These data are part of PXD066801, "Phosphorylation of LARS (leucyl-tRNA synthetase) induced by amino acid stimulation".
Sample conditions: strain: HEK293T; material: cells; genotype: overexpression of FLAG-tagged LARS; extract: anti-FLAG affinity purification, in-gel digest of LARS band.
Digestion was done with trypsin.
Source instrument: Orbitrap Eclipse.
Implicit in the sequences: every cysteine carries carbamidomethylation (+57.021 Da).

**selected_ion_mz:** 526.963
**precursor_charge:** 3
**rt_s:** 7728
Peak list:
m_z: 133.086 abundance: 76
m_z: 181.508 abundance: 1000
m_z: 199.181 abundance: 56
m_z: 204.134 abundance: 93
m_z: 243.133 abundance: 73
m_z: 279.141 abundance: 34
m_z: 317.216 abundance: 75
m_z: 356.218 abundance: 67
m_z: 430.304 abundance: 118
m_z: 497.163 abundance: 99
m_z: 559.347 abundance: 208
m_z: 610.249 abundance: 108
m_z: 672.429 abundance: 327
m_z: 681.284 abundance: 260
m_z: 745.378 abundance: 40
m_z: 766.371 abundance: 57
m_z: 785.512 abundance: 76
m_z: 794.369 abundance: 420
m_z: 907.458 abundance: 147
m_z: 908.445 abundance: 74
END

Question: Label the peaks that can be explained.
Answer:
204.134 → y(2) +GK
317.216 → y(3) +L
430.304 → y(4) +L
559.347 → y(5) +E
672.429 → y(6) +I
785.512 → y(7) +I
497.163 → b(4)
610.249 → b(5) +I
681.284 → b(6) +A
794.369 → b(7) +L
907.458 → b(8) +I
766.371 → a(7)
243.133 → int(IE)
356.218 → int(IIE)

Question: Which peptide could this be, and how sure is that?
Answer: DEDHIALIIELLGK, probability 0.99

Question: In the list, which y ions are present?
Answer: y2, y3, y4, y5, y6 and y7.